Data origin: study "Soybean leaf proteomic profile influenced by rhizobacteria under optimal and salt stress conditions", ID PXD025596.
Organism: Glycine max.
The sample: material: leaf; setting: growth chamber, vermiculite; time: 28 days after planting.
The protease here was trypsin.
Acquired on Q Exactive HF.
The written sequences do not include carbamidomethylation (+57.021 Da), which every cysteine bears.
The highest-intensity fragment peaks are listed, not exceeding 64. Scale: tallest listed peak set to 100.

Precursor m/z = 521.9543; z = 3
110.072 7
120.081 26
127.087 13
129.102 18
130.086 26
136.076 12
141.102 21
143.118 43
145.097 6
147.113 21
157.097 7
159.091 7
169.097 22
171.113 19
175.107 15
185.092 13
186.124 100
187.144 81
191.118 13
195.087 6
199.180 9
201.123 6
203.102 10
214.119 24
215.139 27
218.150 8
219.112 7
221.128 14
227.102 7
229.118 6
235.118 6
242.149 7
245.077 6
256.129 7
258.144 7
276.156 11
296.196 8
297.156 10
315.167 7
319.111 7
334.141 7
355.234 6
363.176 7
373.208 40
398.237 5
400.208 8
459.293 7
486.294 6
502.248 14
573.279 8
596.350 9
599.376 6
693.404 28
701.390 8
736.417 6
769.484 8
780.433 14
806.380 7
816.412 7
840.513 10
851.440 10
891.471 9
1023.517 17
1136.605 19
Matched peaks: 147.113 y1; 218.150 y2; 459.293 y4; 596.350 y5; 693.404 y6; 780.433 y7; 1023.517 y9; 1136.605 y10; 214.119 b2; 315.167 b3; 129.102 y1-H2O; 130.086 y1-NH3; 201.123 y2-NH3; 891.471 y8-NH3; 297.156 b3-H2O; 186.124 a2; 363.176 int PHQ; 110.072 immonium H
Rank 1: NVTILDQSPHQLAK - 98%
Mass error: -0.4 ppm
Backbone bonds with an ion: 10 of 13
Measured neutral mass: 1562.841 Da